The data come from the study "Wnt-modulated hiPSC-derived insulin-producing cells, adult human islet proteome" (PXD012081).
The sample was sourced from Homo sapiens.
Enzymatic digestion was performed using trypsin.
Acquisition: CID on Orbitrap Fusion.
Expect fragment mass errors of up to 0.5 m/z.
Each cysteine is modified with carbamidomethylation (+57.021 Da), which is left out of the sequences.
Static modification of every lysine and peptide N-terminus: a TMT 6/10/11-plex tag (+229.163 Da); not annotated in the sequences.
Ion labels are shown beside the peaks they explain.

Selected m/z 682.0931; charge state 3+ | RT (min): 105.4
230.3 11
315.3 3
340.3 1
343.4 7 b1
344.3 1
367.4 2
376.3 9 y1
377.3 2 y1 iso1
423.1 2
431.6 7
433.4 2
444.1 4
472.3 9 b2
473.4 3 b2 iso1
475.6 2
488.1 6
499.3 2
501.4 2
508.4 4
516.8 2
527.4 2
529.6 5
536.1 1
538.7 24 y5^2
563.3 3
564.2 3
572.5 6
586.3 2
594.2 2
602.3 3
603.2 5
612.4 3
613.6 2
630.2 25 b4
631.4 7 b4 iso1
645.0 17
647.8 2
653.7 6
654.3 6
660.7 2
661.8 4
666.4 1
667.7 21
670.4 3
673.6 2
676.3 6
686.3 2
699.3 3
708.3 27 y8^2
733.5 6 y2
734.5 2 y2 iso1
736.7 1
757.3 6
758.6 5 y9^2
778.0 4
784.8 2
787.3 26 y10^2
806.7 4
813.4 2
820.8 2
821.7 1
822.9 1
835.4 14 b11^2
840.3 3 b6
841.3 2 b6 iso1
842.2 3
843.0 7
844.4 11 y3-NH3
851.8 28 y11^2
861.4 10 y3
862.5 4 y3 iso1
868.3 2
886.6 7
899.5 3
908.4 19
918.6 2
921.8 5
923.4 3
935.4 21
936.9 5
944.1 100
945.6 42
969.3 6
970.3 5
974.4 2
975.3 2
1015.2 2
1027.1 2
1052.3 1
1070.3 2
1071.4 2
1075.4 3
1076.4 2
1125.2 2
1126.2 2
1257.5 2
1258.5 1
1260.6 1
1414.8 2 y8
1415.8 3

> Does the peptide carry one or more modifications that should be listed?
No, there is none to report.

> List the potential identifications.
IEGTPLETIQKK - near certain

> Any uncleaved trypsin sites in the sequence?
Yes, 1: after K11.

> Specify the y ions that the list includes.
y1, y2, y3, y5, y8, y9, y10 and y11.